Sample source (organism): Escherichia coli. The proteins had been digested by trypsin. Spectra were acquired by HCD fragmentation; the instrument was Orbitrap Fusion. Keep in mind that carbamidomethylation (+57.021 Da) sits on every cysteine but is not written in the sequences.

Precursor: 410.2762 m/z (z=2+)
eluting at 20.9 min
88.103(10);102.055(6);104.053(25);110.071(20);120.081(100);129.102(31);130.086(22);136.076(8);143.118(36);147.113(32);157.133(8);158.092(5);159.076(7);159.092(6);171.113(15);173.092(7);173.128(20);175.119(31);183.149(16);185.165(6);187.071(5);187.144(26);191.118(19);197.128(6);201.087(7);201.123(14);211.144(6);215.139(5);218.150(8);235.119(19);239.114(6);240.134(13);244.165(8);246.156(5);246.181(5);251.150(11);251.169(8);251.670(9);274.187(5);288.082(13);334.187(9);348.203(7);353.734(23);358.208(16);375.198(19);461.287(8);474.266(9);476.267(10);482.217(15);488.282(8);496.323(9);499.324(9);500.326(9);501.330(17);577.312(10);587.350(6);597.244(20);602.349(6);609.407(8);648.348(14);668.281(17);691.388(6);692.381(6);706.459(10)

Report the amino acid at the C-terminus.
Lysine, i.e. K.

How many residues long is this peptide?
Number of residues: 7.

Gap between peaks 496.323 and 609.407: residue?
The difference is 113.084, which corresponds to leucine or isoleucine (L/I), residue mass 113.084.

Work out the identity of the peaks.
147.113 y1
246.181 y2
496.323 y4
609.407 y5
706.459 y6
353.734 y6(2+)
211.144 b2
461.287 b4
129.102 y1-18
130.086 y1-17
183.149 a2
110.071 immonium H

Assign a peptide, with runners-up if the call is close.
LPIHIVK (near certain, 99%)

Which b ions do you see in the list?
b2 and b4.

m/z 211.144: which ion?
The peak at m/z 211.144 comes from b2, that is, the first 2 residues (LP), charge 1+.

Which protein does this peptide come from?
RNA polymerase sigma factor RpoS (rpoS, P13445), residues 167 to 173.

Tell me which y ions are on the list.
y1, y2, y4, y5 and y6.